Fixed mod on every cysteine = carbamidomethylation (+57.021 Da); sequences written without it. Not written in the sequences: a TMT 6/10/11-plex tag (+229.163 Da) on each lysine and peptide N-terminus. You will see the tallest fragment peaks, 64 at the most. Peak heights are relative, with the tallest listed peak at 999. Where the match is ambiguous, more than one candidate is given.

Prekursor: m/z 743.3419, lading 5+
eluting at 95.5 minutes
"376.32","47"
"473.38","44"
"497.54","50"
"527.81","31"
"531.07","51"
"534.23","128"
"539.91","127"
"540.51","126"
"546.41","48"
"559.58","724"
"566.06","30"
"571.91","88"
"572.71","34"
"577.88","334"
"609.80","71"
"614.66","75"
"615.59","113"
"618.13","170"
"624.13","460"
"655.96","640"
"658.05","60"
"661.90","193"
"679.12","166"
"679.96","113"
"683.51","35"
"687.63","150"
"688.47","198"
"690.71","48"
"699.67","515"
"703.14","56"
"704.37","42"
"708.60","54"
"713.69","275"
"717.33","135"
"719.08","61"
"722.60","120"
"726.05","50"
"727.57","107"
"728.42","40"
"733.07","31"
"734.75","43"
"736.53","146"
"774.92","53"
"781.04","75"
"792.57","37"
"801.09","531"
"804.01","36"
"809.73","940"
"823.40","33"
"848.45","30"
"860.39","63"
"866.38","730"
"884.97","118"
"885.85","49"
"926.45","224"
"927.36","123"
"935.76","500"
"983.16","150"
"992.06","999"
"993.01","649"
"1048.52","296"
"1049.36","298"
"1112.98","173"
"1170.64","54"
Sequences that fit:
1. QEFDTMEDHAGDYTLLQDQEGDM[+15.9949]DHGLK | high, 99%
Formula: C151[13C]8H240N38[15N]2O58S2 | Calculated monoisotopic mass: 3711.6711 Da | Precursor error: +0.6 ppm | Intensity explained: 36% | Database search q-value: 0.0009 | Protein match: Microtubule-associated protein tau (Mapt, P10637) | Position in protein: 6-33 | Organism: Mus musculus | Residues the ladder does not order: Q1-A10, G11-Y13, D18-E20, G21-D22, M23-D24, G26-L27
Labelled peaks: {"376.32": "y1", "546.41": "y3", "683.51": "y4", "473.38": "y6++", "559.58": "y8++", "809.73": "y12++", "615.59": "y14+++", "717.33": "b10++", "884.97": "b13++", "935.76": "b14++", "992.06": "b15++", "1048.52": "b16++", "1112.98": "b17++", "926.45": "b14-H2O++"}

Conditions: The sample was prepared from Mus musculus. Protein cleavage by trypsin. Precursors were fragmented using CID. Fragment tolerance: 0.5 m/z.